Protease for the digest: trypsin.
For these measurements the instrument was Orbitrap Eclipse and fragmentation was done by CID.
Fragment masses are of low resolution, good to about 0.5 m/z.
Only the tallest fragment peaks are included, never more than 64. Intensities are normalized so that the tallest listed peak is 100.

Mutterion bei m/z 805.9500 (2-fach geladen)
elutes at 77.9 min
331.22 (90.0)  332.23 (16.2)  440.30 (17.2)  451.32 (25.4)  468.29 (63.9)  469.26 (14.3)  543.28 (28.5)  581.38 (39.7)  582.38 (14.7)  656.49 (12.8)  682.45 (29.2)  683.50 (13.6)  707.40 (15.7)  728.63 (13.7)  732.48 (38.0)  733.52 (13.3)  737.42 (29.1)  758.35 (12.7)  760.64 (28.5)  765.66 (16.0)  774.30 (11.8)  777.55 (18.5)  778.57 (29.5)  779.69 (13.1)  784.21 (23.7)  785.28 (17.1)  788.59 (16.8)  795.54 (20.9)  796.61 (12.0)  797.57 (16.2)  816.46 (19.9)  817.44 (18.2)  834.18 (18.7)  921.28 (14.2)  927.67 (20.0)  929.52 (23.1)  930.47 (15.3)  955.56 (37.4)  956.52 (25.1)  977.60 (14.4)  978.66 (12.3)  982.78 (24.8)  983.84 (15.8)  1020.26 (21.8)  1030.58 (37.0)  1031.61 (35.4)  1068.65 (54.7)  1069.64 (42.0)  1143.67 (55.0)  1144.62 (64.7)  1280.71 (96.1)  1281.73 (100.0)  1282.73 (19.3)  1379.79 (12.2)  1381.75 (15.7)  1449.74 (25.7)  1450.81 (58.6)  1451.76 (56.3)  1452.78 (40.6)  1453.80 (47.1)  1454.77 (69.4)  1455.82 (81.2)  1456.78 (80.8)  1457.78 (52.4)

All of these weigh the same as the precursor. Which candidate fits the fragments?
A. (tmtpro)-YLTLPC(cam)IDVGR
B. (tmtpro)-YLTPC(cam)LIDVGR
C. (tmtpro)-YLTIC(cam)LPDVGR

C = (tmtpro)-YLTIC(cam)LPDVGR. Matches (b and y ions) = 11 for A, 10 for B and 15 for C.

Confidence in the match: 99%
Fragment annotation:
y3: 331.22
y5: 543.28
y6: 656.49
y7: 816.46
y8: 929.52
y9: 1030.58
y10: 1143.67
b1: 468.29
b2: 581.38
b3: 682.45
b4: 795.54
b5: 955.56
b6: 1068.65
b8: 1280.71
b9: 1379.79
b4-H2O: 777.55
a1: 440.30
b1 iso1: 469.26
b2 iso1: 582.38
b3 iso1: 683.50
b4 iso1: 796.61
y8 iso1: 930.47
b5 iso1: 956.52
b6 iso1: 1069.64